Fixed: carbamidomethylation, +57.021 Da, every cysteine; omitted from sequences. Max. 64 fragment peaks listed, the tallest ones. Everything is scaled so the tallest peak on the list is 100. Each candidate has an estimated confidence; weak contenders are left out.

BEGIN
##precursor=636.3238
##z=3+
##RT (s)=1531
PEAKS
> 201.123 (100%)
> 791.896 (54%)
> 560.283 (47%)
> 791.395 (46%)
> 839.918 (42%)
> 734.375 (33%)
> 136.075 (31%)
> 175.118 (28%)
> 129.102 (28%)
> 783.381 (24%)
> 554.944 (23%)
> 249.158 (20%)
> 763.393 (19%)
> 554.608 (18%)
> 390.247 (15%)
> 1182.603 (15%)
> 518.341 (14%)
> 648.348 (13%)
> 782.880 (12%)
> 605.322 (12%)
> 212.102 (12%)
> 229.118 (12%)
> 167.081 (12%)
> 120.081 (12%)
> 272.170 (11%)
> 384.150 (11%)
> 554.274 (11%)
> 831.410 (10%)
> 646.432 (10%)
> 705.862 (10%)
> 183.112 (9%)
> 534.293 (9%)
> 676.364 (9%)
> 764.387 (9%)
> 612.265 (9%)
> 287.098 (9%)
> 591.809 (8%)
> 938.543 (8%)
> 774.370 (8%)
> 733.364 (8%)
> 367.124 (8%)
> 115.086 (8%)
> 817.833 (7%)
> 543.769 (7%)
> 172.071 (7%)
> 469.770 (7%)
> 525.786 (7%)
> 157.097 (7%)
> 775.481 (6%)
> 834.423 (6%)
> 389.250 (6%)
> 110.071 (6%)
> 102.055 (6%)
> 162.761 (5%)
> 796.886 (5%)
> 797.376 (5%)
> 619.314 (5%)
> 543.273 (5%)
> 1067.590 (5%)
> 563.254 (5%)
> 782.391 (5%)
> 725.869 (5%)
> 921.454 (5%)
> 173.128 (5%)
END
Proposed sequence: DLPNGDIDEYEKKSKR (confidence 99%)
PTMs: none; Formula: C81H131N23O30; Error: +3.3 ppm; Matched intensity: 68%; Cleavages seen: 13 of 15; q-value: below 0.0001; Species: Homo sapiens; Measured neutral mass: 1905.950 Da
Fragment assignments: imm E = 102.055, imm Y = 136.075, int. NG = 172.071, y1 = 175.118, a2 = 201.123, int. PN = 212.102, b2 = 229.118, int. NGD = 287.098, int. PNGD = 384.150, y3 = 390.247, y7^2+ = 469.770, y4 = 518.341, y8-NH3^2+ = 525.786, y8^2+ = 534.293, y14^3+ = 560.283, y9^2+ = 591.809, b6 = 612.265, y5 = 646.432, y10^2+ = 648.348, y11^2+ = 705.862, y12-NH3^2+ = 725.869, y12^2+ = 734.375, y6 = 775.481, y13-H2O^2+ = 782.391, y13-NH3^2+ = 782.880, y13-NH3^2+ iso1 = 783.381, y13^2+ = 791.395, y13^2+ iso1 = 791.896, y14-NH3^2+ = 831.410, y14^2+ = 839.918, y7 = 938.543, y8 = 1067.590, y9 = 1182.603

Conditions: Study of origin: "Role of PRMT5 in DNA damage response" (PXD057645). The material is from Homo sapiens. The study examines PRMT5, a symmetric arginine dimethyltransferase, and its interacting nuclear and mitochondrial proteins in human cells, and evaluates arginine methylation of these partners. Sample details: treatment: untreated. enzyme=trypsin. Spectra from Orbitrap Exploris 240, fragmentation method HCD.